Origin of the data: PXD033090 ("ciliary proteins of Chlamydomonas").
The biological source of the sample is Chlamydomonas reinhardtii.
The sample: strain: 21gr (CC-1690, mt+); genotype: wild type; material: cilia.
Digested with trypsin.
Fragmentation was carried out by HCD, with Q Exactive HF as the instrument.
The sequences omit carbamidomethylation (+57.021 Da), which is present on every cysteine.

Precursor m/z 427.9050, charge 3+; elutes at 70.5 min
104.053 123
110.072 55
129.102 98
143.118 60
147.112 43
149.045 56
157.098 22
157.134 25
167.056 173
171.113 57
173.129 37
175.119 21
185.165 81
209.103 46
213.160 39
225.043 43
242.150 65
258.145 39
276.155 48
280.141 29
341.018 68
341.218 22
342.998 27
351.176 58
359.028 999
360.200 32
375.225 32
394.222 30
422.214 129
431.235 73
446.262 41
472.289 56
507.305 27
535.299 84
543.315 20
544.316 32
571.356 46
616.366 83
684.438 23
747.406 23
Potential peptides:
#1 HAAAALMGLAVEK, probability 99%
PTMs: none
Calculated mass: 1280.6911 Da
Backbone bonds with an ion: 10 of 12
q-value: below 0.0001
Source protein: Radial spike protein 8 (RSP8, Q27YU6)
Protein positions: 281-293
Taxon: Chlamydomonas reinhardtii
Observed mass: 1280.693 Da
Peak identities: immonium M (104.053) | immonium H (110.072) | y1-H2O (129.102) | y1 (147.112) | b2 (209.103) | int(GLA) (242.150) | y2-H2O (258.145) | y2 (276.155) | b3 (280.141) | int(GLAV) (341.218) | b4 (351.176) | y3 (375.225) | a5 (394.222) | b5 (422.214) | y4 (446.262) | a6 (507.305) | b6 (535.299) | y6 (616.366) | y7 (747.406)